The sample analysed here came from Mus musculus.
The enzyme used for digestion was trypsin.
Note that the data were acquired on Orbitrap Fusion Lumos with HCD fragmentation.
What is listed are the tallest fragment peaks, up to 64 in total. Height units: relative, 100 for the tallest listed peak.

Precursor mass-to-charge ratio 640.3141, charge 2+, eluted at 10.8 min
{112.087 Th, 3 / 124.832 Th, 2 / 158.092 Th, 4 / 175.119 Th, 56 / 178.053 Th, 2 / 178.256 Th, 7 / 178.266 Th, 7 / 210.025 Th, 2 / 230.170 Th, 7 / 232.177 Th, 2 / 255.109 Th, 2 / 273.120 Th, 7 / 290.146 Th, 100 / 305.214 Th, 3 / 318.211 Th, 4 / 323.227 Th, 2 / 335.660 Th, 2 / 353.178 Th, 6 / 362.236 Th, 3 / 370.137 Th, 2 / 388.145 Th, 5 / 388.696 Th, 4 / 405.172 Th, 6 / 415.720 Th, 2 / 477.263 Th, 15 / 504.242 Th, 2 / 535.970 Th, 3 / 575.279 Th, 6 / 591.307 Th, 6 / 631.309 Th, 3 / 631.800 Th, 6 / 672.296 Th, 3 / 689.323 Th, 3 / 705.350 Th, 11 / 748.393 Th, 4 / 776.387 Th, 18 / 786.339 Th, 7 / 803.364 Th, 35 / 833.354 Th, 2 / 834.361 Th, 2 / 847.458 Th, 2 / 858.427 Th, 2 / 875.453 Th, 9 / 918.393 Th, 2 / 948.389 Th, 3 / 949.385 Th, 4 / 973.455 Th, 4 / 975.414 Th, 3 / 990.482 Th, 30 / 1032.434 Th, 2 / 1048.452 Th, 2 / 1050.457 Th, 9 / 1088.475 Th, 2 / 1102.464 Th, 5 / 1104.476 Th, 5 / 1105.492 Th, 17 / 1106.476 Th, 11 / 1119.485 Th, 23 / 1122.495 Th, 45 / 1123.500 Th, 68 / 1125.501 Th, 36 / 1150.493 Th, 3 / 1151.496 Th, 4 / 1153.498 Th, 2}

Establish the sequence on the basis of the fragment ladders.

The 2+ precursor ion, m/z 640.3141, has neutral mass 1278.614 Da.

Start at 19.018 (water plus a proton) and follow the y series from the C-terminus:
y1 175.119: +156.101 = R
y2 290.146: +115.027 = D
y3 405.172: +115.026 = D
y4 504.242: +99.070 = V
y5 575.279: +71.037 = A
y6 689.323: +114.044 = N
y7 803.364: +114.041 = N
y8 918.393: +115.029 = D
What is left from the last y ion to MH+: 361.23 = G with the terminal +304.21

From a start of one proton (1.007), the b ions read from the N-terminal end:
b1 362.236: +361.229 = G with the terminal +304.21
b2 477.263: +115.027 = D
b3 591.307: +114.044 = N
b4 705.350: +114.043 = N
b5 776.387: +71.037 = A
b6 875.453: +99.066 = V
b7 990.482: +115.029 = D
MH+ minus water minus the last b ion: 271.13 = a gap consistent with D + R

The peptide assignment is (+304.21)-GDNNAVDDR, for which the calculated mass is 1278.612 Da.

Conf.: firm, 99%
Fragment matches: y2 = 290.15, y1 = 175.12, y7 = 803.36, b7 = 990.48, b5 = 776.39, b2 = 477.26, b4 = 705.35, b6 = 875.45, y2-NH3 = 273.12, y7-NH3 = 786.34, parent-NH3++ = 631.80, b3 = 591.31, y5 = 575.28, y3 = 405.17, y3-NH3 = 388.15, y1-NH3 = 158.09, b7-NH3 = 973.46, a5 = 748.39, b1 = 362.24, y6 = 689.32, parent-H2O++ = 631.31, cleaved tag = 305.21, imm R-NH3 = 112.09, y6-NH3 = 672.30, y4 = 504.24, b8-NH3 = 1088.48, a6 = 847.46, y8 = 918.39, b6-NH3 = 858.43